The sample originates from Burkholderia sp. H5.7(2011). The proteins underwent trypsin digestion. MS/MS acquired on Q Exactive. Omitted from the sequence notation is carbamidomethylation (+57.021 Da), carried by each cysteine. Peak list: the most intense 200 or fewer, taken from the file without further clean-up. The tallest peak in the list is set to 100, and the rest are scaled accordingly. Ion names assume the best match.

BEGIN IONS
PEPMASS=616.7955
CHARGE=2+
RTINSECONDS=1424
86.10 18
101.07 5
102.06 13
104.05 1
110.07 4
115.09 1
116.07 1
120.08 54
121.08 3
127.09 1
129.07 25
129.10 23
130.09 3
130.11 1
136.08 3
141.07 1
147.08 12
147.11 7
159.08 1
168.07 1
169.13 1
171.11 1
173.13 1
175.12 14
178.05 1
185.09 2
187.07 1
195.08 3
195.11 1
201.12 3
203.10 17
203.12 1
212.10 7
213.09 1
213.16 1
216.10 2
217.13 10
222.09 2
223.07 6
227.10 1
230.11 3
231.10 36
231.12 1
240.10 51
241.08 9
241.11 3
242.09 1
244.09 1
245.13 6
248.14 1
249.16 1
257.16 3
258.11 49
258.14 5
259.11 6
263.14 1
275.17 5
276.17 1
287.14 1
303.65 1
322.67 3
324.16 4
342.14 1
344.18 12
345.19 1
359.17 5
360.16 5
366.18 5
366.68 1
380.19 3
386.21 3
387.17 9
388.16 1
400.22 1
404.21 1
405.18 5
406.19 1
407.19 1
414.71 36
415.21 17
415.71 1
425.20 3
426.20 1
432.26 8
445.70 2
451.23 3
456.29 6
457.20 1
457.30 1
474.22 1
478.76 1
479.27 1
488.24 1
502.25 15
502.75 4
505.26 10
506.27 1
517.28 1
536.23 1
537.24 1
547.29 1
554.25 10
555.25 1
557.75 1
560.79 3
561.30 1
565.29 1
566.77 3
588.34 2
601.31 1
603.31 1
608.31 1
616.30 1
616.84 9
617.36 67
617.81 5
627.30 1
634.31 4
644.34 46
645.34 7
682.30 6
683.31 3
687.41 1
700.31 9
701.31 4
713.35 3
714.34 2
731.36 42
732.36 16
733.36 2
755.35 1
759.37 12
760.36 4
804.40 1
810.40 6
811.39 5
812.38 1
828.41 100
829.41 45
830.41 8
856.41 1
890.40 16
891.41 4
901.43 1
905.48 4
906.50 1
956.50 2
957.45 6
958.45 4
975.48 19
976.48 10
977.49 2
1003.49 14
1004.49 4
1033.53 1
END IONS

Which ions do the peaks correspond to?
ion	m/z
y1 +K	147.11
y2 +Q	275.17
y3 +E	404.21
y4 +T	505.26
y5 +E	634.31
y6 +P	731.36
y6++	366.18
y7 +P	828.41
y7++	414.71
y8 +F	975.48
y8++	488.24
b2 +EQ	258.11
b3 +F	405.18
y1-H2O	129.10
y1-NH3	130.09
y2-H2O	257.16
y2-NH3	258.14
y3-H2O	386.21
y6-H2O	713.35
y6-NH3	714.34
y7-H2O	810.40
y7-NH3++	406.19
b2-H2O	240.10
b2-NH3	241.08
b3-H2O	387.17
a1	102.06
a2	230.11
internal PP	195.11
internal ET-CO	203.10
internal ET-H2O	213.09
internal FP-CO	217.13
internal PE	227.10
internal ET	231.10
internal FP	245.13
internal PPE	324.16
internal PPET	425.20
internal PETE	457.20
internal PPETE	554.25
internal PPETEQ	682.30
immonium Q	101.07
immonium F	120.08
immonium F iso1	121.08
y1-H2O iso1	130.11
b2 iso1	259.11
y6++ iso1	366.68
y7++ iso1	415.21
y7++ iso2	415.71
internal PPET iso1	426.20
y4 iso1	506.27
internal PPETE iso1	555.25
internal PPETEQ iso1	683.31
y6 iso1	732.36
y6 iso2	733.36
y7 iso1	829.41
y7 iso2	830.41
y8 iso1	976.48
y8 iso2	977.49

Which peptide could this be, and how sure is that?
EQFPPETEQK (99%)